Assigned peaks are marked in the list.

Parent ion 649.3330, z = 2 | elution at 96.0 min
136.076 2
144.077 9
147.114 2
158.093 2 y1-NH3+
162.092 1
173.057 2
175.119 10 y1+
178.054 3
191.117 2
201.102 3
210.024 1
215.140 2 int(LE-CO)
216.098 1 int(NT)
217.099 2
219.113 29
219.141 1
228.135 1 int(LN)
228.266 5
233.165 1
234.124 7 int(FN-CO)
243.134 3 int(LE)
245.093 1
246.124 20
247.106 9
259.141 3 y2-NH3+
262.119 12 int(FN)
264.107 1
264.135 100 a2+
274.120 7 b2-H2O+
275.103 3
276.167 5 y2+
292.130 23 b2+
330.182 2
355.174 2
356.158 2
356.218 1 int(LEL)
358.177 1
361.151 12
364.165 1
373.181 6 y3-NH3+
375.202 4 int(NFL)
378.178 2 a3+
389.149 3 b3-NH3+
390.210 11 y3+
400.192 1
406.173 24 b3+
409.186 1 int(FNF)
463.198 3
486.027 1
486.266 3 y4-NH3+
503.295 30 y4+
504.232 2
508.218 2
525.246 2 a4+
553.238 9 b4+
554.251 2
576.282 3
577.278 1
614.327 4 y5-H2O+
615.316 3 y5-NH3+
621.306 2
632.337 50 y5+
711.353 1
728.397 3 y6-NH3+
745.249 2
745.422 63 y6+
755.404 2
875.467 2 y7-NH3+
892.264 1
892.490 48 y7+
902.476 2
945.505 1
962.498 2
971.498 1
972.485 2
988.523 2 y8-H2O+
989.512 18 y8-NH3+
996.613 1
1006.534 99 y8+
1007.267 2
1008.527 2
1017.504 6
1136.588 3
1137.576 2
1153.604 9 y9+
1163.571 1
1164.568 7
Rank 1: (+57.02)-SFNFLELNTR
Assignment confidence: 0.85
Modified residues: carbamidomethylation on the N-terminus | Chemical formula: C58H88N16O18 | Calculated mass: 1296.6463 Da | Error: +4.0 ppm | Share of listed intensity explained: 77% | Observed mass: 1296.651 Da | Residues whose order the peaks leave open: none

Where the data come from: Organism: Temnothorax nylanderi. The peptides come from proteins digested with trypsin. The spectra come from Q Exactive HF, and fragmentation was by HCD.